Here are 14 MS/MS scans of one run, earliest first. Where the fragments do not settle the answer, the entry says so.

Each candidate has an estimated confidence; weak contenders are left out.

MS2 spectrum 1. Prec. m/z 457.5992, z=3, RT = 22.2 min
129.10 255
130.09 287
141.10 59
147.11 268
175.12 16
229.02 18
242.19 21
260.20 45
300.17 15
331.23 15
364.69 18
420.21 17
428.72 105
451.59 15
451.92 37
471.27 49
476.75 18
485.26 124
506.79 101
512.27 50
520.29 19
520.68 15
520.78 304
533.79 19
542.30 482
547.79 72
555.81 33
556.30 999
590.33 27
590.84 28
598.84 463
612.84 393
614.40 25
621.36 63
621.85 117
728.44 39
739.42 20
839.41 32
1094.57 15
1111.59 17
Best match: RAQSREQLAALK (confidence 99%)
Peak annotations:
ion	m/z
y1-H2O	129.10
y1-NH3	130.09
y1	147.11
y2-H2O	242.19
y2	260.20
b5++	300.17
y3	331.23
b6++	364.69
b7-NH3++	420.21
b7++	428.72
prec-NH3+++	451.92
b8-NH3++	476.75
b8++	485.26
b9-NH3++	512.27
b9++	520.78
b10-NH3++	547.79
b10++	556.30
y11-H2O++	598.84
b11++	612.84
b7-NH3	839.41
b10-NH3	1094.57
b10	1111.59

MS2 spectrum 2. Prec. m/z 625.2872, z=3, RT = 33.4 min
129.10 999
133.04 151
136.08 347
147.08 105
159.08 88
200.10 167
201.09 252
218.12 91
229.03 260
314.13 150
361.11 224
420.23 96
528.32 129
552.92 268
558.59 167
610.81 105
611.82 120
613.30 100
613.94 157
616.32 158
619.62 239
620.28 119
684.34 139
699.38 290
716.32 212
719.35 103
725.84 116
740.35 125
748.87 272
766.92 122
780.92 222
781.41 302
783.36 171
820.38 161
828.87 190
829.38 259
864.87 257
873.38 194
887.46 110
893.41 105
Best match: KNDGSVN[Deamidated]GKRYFEC[Carbamidomethyl]QA (confidence 80%); else KN[Deamidated]DGSVNGKRYFEC[Carbamidomethyl]QA (confidence 10%)
The site of the modification is ambiguous.
Peak annotations for the leading candidate:
ion	m/z
Imm-C(cam)	133.04
Imm-Y	136.08
y2-H2O	200.10
y2-NH3	201.09
y2	218.12
y3-NH3	361.11
b11++	610.81
prec-NH3+++	619.62
b12++	684.34
b7	716.32
b13-NH3++	740.35
b13++	748.87
b14++	828.87
y15-NH3++	864.87
y15++	873.38

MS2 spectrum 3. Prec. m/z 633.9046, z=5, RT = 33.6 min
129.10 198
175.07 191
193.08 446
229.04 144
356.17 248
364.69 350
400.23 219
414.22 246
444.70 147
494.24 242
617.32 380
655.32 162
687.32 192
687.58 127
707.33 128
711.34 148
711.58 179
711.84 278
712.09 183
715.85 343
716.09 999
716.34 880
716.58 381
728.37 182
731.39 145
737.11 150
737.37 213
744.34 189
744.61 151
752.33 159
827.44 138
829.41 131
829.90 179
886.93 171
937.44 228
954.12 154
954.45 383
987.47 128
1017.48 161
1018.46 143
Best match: KDRVNDVC[Carbamidomethyl]TN[Deamidated]GQDLIKKNNHHEENISS (confidence 75%); else KDRVNDVC[Carbamidomethyl]TNGQ[Deamidated]DLIKKNNHHEENISS (confidence 5%)
The site of the modification is ambiguous.
Peak annotations for the leading candidate:
ion	m/z
y2-H2O	175.07
y2	193.08
b6-NH3++	356.17
b6++	364.69
b3	400.23
b7++	414.22
b8++	494.24
b6-NH3	711.34
b6	728.37
b13++	752.33
b7	827.44
b24+++	954.12
b8	987.47

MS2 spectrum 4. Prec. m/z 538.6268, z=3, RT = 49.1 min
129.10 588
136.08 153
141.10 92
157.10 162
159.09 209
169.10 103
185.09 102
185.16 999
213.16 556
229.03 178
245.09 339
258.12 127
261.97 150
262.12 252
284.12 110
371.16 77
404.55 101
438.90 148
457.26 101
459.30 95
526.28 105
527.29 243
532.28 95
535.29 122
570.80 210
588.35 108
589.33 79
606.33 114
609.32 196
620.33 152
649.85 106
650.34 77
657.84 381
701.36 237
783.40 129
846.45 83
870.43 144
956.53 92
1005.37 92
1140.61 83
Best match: VLSPAD[Carbamidomethyl]KTNVKAAWG (confidence 25%); else VLSPADK[Carbamidomethyl]TNVKAAWG (confidence 15%)
The site of the modification is ambiguous.
Peak annotations for the leading candidate:
ion	m/z
int PA-CO	141.10
int SP-CO	157.10
Imm-W	159.09
int PA	169.10
int SP	185.09
a2	185.16
b2	213.16
int AW	258.12
y2	262.12
y12+++	438.90
int KAAW	457.26
y5	532.28
y12++	657.84
y13++	701.36
y8	846.45
y9-H2O	956.53

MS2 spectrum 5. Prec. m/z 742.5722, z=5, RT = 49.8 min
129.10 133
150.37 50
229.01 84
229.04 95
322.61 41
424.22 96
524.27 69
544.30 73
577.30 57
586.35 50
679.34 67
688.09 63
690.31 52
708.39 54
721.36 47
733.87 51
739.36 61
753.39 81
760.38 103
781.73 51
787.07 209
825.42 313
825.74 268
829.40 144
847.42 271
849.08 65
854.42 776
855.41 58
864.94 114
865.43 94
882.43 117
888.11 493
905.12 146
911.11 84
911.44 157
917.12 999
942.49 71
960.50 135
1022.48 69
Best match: KSQSLTN[Deamidated]SLSTSDTSQRGTPSEDEAKAETIRNLR (confidence 70%); else KSQ[Deamidated]SLTNSLSTSDTSQRGTPSEDEAKAETIRNLR (confidence 15%)
The site of the modification is ambiguous.
Peak annotations for the leading candidate:
ion	m/z
b8++	424.22
b10++	524.27
b5	544.30
y10++	586.35
y12++	708.39
y20+++	753.39
b7	760.38
y21+++	787.07
y22+++	825.42
b8-H2O	829.40
b8	847.42
y23+++	854.42
y15++	864.94
y24+++	888.11
y25+++	917.12
b9-H2O	942.49
b9	960.50

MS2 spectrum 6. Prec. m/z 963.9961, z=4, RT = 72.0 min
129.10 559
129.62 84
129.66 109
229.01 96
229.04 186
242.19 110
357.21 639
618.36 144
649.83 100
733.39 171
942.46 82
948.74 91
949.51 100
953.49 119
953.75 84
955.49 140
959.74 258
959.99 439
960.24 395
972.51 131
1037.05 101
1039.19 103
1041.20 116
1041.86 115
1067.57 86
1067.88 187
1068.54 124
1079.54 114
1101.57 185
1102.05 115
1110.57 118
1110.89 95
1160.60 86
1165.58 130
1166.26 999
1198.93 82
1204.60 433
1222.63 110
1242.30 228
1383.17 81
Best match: KLDPAQSASRENLLEEQGSIALRQEQIDN[Deamidated]QTRIT (confidence 60%)
Peak annotations:
ion	m/z
b2	242.19
b3	357.21
y5	618.36
y6	733.39
b17++	955.49
prec-NH3++++	959.74
prec-NH3++++ isotope	959.99
prec-NH3++++ 2nd isotope	960.24
y17++	972.51
b21-H2O++	1110.57
y20++	1165.58
y31+++	1166.26
y32+++	1204.60
y33+++	1242.30

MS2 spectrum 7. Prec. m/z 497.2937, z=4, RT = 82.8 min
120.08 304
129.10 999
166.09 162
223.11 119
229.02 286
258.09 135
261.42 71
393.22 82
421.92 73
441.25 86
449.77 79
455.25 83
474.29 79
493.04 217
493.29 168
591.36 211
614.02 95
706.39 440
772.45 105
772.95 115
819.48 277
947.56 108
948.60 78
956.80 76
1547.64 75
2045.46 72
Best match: KEGKPC[Carbamidomethyl]IIIKLN[Deamidated]RVLGF (confidence 90%)
Peak annotations:
ion	m/z
Imm-F	120.08
y1	166.09
y2	223.11
int PC[Carbamidomethyl]	258.09
b8-NH3++	455.25
y8++	474.29
prec-NH3++++	493.04
prec-NH3++++ isotope	493.29
y5	591.36
y6	706.39
y13++	772.45
y13++ isotope	772.95
y7	819.48
y8	947.56

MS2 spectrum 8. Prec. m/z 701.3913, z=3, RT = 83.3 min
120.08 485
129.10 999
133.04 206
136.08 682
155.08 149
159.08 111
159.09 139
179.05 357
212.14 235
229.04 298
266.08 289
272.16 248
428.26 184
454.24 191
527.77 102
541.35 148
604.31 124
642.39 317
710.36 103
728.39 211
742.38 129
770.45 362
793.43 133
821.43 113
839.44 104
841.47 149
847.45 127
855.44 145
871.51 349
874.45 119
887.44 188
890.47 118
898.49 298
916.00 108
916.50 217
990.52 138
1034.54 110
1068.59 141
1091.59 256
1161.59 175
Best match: KVNN[Deamidated]ASLIGLGYTQTLRPGV (confidence 50%); else KVN[Deamidated]NASLIGLGYTQTLRPGV (confidence 45%)
The site of the modification is ambiguous.
Peak annotations for the leading candidate:
ion	m/z
Imm-Y	136.08
y3	272.16
y4	428.26
y5	541.35
y6	642.39
b7	728.39
y7	770.45
b8	841.47
y8	871.51
b9	898.49
b17++	916.00
b17++ isotope	916.50
y9	1034.54
b11	1068.59
y10	1091.59

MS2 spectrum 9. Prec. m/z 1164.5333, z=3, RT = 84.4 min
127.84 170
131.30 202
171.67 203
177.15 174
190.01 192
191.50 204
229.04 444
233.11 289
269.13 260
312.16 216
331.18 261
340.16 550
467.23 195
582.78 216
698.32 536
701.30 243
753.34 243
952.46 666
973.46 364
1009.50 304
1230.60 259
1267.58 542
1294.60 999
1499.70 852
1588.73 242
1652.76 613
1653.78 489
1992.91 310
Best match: KLYQSAGGM[Oxidation]PGGMPGGFPGGGAPPSGGASSGPTIEEVD with an M+1 precursor (confidence 60%)
Peak annotations:
ion	m/z
y2	233.11
int PGGG	269.13
int PPSGGA	467.23
b16++	753.34
b9	952.46
b13-CH4SO	1230.60
b13	1294.60
y16	1499.70
b17	1652.76

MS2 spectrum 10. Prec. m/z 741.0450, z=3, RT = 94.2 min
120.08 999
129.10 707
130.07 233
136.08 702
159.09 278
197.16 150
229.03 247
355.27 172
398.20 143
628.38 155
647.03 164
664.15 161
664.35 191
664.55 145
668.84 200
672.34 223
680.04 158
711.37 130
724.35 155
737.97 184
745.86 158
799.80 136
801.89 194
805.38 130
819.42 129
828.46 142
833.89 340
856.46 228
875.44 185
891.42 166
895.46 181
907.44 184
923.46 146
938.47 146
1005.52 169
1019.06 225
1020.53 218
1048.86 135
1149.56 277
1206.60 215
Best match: KILC[Carbamidomethyl]LSNNQIEM[Oxidation]ITGLEDL with an M+1 precursor (confidence 40%)
Peak annotations:
ion	m/z
b3	355.27
b5	628.38
y8	907.44
y10	1149.56

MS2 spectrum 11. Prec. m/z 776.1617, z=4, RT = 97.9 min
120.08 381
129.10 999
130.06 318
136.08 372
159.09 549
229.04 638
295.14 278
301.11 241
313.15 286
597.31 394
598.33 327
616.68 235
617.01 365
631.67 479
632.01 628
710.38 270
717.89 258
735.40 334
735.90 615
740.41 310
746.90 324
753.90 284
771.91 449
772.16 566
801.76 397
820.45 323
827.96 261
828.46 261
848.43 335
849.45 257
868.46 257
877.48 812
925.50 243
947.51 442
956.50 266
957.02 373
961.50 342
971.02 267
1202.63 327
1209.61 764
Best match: KN[Ammonia-loss]SPLVSRLTLYDIAHTPGVAADLSHIET (confidence 35%)
Peak annotations:
ion	m/z
Imm-Y	136.08
b3-H2O	295.14
b3	313.15
b17+++	631.67
b17+++ isotope	632.01
b13++	735.90
prec-NH3++++	771.91
b23+++	801.76
b15++	827.96
b25+++	868.46
y12	1209.61

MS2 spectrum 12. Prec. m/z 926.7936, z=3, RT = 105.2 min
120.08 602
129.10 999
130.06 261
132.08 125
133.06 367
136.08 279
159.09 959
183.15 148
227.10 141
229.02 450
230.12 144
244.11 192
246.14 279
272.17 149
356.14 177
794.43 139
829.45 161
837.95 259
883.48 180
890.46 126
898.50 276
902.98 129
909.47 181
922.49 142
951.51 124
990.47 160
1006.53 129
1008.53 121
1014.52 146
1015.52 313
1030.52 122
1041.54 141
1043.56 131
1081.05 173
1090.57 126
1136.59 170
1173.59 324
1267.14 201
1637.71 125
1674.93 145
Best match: KTADWRVLLFQTQSPEEMQGWIN with an M+1 precursor (confidence 90%)
Peak annotations:
ion	m/z
Imm-F	120.08
y1	133.06
Imm-W	159.09
y2	246.14
int PEE	356.14
b13++	794.43
b14++	837.95
b17-H2O++	1006.53
b17++	1015.52
b18++	1081.05
b20++	1173.59

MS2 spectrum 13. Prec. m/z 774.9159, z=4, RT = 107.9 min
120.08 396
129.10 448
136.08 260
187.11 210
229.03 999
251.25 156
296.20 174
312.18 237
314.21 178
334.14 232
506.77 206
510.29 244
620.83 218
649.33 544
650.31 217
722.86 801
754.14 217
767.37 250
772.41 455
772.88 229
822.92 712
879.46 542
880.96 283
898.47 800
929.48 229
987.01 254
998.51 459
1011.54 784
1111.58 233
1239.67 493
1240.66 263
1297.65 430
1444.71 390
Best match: KSFYTASLLIDVITVFGELTDENVKHR with an M+1 precursor (confidence 90%)
Peak annotations:
ion	m/z
Imm-F	120.08
Imm-Y	136.08
y2	312.18
y10++	620.83
y11++	649.33
y12++	722.86
b7-H2O	767.37
y13++	772.41
y14++	822.92
y15++	879.46
b8	898.47
y8	998.51
b9	1011.54
y9	1111.58
b11	1239.67
y11	1297.65
y12	1444.71

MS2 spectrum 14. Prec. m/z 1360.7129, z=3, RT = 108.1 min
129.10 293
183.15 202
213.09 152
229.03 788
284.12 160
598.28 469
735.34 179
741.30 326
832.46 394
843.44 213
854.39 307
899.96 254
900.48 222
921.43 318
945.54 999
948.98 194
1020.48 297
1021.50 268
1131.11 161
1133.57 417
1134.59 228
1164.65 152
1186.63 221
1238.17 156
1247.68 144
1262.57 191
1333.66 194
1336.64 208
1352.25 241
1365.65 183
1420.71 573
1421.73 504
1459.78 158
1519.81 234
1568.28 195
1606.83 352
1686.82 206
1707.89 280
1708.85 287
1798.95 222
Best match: KDKAEFILPN[Deamidated]GQEVDLPISYLTSVSSLIVWHPANPAE with an M+1 precursor (confidence 80%); else KDKAEFILPNGQEVDLPISYLTSVSSLIVWHPANPAE with an M+2 precursor (confidence 5%)
A deamidated peptide is hard to tell from a heavier isotope of the unmodified one.
Peak annotations for the leading candidate:
ion	m/z
int PN[Deamidated]	213.09
y6	598.28
y7	735.34
b7	832.46
b16++	899.96
y8	921.43
b8	945.54
y9	1020.48
y10	1133.57
b21++	1186.63
y13	1420.71
y14	1519.81
y15	1606.83
y16	1707.89
b16	1798.95

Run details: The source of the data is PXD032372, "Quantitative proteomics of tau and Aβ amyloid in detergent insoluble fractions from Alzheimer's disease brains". The sample is from Homo sapiens. Sample conditions: material: frontal cortex; clinical group: Alzheimer's disease. The protease here was Lys-N. Mass spectrometer: Orbitrap Eclipse. Fragmentation method: HCD.